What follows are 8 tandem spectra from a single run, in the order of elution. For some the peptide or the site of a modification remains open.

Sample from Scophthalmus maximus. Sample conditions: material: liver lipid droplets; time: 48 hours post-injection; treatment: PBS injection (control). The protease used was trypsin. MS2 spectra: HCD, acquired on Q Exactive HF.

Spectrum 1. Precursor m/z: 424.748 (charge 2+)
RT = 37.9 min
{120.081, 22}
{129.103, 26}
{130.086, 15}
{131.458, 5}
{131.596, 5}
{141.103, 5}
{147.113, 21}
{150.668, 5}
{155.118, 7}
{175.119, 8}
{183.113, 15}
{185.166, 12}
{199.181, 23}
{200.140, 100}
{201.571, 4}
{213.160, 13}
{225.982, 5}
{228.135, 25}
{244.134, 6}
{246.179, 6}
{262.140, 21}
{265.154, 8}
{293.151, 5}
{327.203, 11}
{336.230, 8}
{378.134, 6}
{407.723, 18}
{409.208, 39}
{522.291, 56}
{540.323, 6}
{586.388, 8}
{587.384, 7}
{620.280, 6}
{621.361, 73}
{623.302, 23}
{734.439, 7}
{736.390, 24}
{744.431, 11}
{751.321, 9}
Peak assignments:
- 200.140: a(2)
- 621.361: y(5)
- 522.291: y(4)
- 409.208: y(3)
- 129.103: y(1)-H2O
- 228.135: b(2)
- 120.081: imm(F)
- 262.140: y(2)
- 147.113: y(1)
- 130.086: y(1)-NH3
- 213.160: internal LV
- 185.166: internal LV-CO
- 327.203: b(3)
- 734.439: y(6)
Peptide call: NLVLFDK (confidence 0.99)
PTMs: none | Cleavage: one end was not made by the enzyme

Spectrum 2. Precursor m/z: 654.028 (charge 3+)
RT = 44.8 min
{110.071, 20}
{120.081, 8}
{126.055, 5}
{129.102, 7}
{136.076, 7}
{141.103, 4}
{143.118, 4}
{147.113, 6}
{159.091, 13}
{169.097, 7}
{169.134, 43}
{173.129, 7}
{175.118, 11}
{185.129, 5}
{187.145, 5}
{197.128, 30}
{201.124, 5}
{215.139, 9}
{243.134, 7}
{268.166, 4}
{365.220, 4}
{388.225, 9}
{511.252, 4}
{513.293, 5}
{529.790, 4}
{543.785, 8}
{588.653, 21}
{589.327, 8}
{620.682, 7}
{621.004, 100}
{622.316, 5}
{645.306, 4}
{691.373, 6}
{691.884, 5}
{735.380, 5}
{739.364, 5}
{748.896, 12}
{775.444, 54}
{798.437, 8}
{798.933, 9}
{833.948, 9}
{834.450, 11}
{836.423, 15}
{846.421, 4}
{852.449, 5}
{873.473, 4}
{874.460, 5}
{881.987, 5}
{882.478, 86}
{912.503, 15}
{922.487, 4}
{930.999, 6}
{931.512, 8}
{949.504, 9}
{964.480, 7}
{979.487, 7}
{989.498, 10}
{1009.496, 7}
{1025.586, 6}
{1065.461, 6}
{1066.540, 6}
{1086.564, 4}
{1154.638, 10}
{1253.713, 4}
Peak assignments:
- 621.004: y(16)^3+
- 882.478: y(15)^2+
- 775.444: y(6)
- 169.134: a(2)
- 197.128: b(2)
- 588.653: y(15)^3+
- 110.071: imm(H)
- 912.503: y(7)
- 748.896: y(12)^2+
- 175.118: y(1)
- 834.450: y(14)^2+ 13C
- 1154.638: y(9)
- 798.933: y(13)^2+ 13C
- 833.948: y(14)^2+
- 388.225: y(6)^2+
- 215.139: internal EL-CO
- 798.437: y(13)^2+
- 243.134: internal EL
- 136.076: imm(Y)
- 169.097: internal PA
- 691.373: y(11)^2+
- 930.999: y(16)^2+
- 1025.586: y(8)
- 513.293: y(8)^2+
- 1253.713: y(10)
- 873.473: y(15)-H2O^2+
- 268.166: internal PAV
- 365.220: b(4)
- 511.252: internal PAVN(+0.98)Q
- 141.103: internal PA-CO
- 922.487: y(16)-NH3^2+
Peptide call: VPPAVN(+0.98)QVELHPYLVQR (confidence 0.90); or VPPAVNQ(+0.98)VELHPYLVQR (confidence 0.05)
PTMs: deamidation on N6

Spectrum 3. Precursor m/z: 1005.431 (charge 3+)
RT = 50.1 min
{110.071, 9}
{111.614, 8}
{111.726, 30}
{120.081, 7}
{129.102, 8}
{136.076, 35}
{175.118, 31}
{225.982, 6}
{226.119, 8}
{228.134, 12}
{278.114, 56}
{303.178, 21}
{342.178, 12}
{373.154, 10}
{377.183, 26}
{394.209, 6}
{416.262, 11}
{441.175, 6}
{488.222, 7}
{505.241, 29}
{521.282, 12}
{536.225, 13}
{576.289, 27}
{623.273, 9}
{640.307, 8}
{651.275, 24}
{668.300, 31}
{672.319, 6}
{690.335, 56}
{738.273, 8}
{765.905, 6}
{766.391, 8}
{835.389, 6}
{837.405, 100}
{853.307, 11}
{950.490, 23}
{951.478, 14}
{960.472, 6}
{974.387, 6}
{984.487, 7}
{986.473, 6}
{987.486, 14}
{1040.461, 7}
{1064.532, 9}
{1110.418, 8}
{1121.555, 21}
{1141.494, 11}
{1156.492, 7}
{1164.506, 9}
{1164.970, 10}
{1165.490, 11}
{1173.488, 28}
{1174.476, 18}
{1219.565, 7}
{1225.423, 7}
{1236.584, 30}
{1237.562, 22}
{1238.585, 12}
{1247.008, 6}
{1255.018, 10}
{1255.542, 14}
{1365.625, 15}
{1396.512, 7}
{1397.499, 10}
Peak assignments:
- 837.405: y(6)
- 278.114: b(2)
- 690.335: y(5)
- 136.076: imm(Y)
- 668.300: b(5)
- 175.118: y(1)
- 1236.584: y(10)
- 505.241: b(4)
- 1173.488: y(19)^2+
- 576.289: y(4)
- 377.183: b(3)
- 651.275: b(5)-NH3
- 950.490: y(7)
- 1121.555: y(9)
- 303.178: y(2)
- 1365.625: y(11)
- 228.134: internal VQ
- 342.178: internal NVQ
- 1141.494: y(19)-CH4SO^2+
- 416.262: y(3)
- 1255.018: y(20)^2+
- 1164.970: y(19)-NH3^2+
- 373.154: internal PQM(+15.99)
- 1064.532: y(8)
- 226.119: internal PQ
- 640.307: a(5)
- 738.273: internal PQM(+15.99)YSD
- 1040.461: b(8)
- 1219.565: y(10)-NH3
- 120.081: imm(F)
Peptide call: YNVQYPQM(+15.99)YSDDQEN(+0.98)GNIFNC(+57.02)IQR selected as M+1 (confidence 0.90)
PTMs: oxidation on M8, deamidation on N15 and carbamidomethylation on C21

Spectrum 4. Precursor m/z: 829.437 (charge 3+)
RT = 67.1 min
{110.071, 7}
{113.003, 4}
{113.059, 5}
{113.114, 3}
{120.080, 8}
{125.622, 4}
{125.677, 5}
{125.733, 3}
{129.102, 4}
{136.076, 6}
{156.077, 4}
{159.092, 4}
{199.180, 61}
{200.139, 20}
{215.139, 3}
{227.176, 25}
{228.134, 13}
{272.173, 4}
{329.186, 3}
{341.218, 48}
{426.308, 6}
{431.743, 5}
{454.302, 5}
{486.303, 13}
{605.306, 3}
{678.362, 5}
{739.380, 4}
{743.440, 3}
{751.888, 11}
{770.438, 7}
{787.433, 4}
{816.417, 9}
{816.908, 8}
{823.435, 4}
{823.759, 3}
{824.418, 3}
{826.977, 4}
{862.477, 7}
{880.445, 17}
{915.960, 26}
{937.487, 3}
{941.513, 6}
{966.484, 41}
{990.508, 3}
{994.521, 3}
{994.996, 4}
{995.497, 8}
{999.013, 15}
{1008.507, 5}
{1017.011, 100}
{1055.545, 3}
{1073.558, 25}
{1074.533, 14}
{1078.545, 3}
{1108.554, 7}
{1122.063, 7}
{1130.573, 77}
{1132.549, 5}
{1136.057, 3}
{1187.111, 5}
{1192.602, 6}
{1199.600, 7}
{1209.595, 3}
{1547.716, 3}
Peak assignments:
- 1017.011: y(17)^2+
- 1130.573: y(19)^2+
- 199.180: a(2)
- 341.218: b(3)
- 966.484: y(16)^2+
- 915.960: y(15)^2+
- 227.176: b(2)
- 1073.558: y(18)^2+
- 200.139: internal IN-CO
- 880.445: y(14)^2+
- 228.134: internal IN
- 486.303: y(4)
- 751.888: y(12)^2+
- 816.417: y(13)^2+
- 120.080: imm(F)
- 1122.063: y(19)-NH3^2+
- 1199.600: y(10)
- 426.308: a(4)
- 1008.507: y(17)-NH3^2+
- 678.362: y(11)^2+
- 1187.111: y(20)^2+
- 454.302: b(4)
- 823.435: prec-H2O^3+
- 787.433: y(7)
- 159.092: imm(W)
- 272.173: y(2)
- 823.759: prec-NH3^3+
- 215.139: internal IT
Peptide call: LINITTAQEFRPWEVSDLTPR (confidence 0.99)
PTMs: none | Cleavage: one end was not made by the enzyme

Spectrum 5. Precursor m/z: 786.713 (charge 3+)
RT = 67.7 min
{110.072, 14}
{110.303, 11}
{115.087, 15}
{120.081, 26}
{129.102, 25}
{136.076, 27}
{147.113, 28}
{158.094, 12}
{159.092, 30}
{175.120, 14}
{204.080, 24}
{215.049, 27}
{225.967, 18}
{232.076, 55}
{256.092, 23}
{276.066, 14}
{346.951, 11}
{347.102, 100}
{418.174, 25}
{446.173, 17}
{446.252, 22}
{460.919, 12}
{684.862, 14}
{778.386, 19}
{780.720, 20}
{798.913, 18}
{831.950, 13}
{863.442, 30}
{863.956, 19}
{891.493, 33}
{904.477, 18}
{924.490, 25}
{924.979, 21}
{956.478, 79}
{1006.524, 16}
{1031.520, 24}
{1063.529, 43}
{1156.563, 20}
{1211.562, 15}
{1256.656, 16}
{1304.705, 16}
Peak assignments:
- 347.102: b(3)
- 956.478: y(16)^2+
- 232.076: b(2)
- 1063.529: y(18)^2+
- 159.092: imm(W)
- 863.442: y(15)^2+
- 147.113: y(1)
- 129.102: y(1)-H2O
- 418.174: a(4)
- 204.080: a(2)
- 1156.563: y(10)
- 798.913: y(14)^2+
- 904.477: y(8)
- 446.173: b(4)
- 684.862: y(12)^2+
- 110.072: imm(H)
- 276.066: internal C(+57.02)D
Peptide call: AC(+57.02)DVWEDILVDHPTDM(+15.99)LALK selected as M+1 (confidence 0.85)
PTMs: carbamidomethylation on C2 and oxidation on M16

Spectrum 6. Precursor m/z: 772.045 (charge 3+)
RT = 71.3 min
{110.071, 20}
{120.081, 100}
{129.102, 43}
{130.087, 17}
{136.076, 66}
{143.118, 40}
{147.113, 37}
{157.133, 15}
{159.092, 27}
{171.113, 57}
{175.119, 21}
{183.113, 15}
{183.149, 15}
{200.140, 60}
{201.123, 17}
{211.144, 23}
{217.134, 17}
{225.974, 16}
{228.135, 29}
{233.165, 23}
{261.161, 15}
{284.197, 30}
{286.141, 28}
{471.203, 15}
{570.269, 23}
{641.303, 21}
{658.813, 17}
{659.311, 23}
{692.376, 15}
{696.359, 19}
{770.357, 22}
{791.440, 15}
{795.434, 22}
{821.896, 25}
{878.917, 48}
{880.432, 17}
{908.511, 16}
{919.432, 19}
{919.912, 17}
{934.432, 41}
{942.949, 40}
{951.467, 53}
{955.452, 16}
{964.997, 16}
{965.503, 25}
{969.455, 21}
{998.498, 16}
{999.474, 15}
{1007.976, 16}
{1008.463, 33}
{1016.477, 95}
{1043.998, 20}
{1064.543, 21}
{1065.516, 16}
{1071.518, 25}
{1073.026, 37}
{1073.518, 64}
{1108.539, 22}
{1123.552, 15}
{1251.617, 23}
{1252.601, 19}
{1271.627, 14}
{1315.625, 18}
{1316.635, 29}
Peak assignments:
- 120.081: imm(F)
- 200.140: a(2)
- 129.102: y(1)-H2O
- 147.113: y(1)
- 228.135: b(2)
- 1316.635: y(11) 13C
- 570.269: b(6)
- 1315.625: y(11)
- 130.087: y(1)-NH3
Peptide call: NLPGGMQVAEPFSEEAM(+15.99)LFTK selected as M+2 (confidence 0.65)

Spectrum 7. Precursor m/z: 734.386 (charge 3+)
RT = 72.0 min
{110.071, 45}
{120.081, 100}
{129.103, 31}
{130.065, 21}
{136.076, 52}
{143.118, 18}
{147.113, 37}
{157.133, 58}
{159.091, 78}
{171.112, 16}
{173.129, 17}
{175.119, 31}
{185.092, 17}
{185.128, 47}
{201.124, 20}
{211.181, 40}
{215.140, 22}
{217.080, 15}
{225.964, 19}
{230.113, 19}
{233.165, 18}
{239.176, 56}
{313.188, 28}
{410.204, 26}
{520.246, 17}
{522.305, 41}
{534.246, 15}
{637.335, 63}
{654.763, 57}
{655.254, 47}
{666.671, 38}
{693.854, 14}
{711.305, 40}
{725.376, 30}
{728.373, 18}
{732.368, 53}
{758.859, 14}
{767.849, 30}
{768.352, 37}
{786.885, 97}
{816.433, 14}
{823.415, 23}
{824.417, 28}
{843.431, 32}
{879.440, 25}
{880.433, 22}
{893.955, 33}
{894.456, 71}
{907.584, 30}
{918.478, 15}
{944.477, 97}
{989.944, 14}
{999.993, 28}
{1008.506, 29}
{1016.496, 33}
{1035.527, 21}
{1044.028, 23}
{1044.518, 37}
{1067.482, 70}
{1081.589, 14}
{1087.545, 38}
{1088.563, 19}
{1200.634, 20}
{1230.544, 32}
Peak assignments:
- 120.081: imm(F)
- 944.477: y(17)^2+
- 786.885: y(14)^2+
- 159.091: imm(W)
- 894.456: y(16)^2+ 13C
- 157.133: a(2)
- 732.368: y(7)
- 185.128: b(2)
- 110.071: imm(H)
- 1087.545: y(10)
- 147.113: y(1)
- 1016.496: y(9)
- 893.955: y(16)^2+
- 843.431: y(15)^2+
- 129.103: y(1)-H2O
- 1008.506: y(18)^2+
- 313.188: b(3)
- 999.993: y(18)-NH3^2+
- 879.440: y(8)
- 1044.028: y(19)^2+
- 215.140: internal TL
- 1200.634: y(11)
- 230.113: internal QT
- 728.373: prec-NH3^3+
- 143.118: internal LG-CO
- 171.112: internal LG
- 693.854: y(12)^2+
Peptide call: IAQTTLGEWIAHFPAC(+57.02)LGSK selected as M+1 (confidence 0.90)
PTMs: carbamidomethylation on C16

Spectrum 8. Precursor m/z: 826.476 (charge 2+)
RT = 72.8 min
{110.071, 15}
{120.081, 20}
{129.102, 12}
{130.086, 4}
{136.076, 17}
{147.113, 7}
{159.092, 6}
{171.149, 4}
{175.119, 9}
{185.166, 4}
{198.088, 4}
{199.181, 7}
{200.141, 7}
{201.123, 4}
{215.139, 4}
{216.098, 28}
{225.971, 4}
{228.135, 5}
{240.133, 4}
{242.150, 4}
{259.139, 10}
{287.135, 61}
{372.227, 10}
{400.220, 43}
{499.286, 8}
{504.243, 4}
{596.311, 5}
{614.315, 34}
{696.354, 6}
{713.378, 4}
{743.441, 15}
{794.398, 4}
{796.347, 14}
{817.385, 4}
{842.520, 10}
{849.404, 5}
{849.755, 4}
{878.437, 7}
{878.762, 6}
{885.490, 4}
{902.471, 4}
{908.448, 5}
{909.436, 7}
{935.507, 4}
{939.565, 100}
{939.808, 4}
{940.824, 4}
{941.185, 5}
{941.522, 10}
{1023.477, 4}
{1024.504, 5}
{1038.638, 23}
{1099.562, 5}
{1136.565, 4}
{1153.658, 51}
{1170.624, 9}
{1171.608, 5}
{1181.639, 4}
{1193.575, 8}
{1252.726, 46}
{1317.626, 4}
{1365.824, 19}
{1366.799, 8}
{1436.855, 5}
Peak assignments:
- 939.565: y(9)
- 287.135: b(3)
- 1153.658: y(11)
- 1252.726: y(12)
- 400.220: b(4)
- 614.315: b(6)
- 216.098: b(2)
- 1038.638: y(10)
- 743.441: y(7)
- 372.227: a(4)
- 259.139: a(3)
- 175.119: y(1)
- 499.286: b(5)
- 1436.855: y(14)
- 713.378: b(7)
- 242.150: internal GAI
- 198.088: b(2)-H2O
Peptide call: (+57.02)-TGAIVDVPVGVELLGR (confidence 0.70)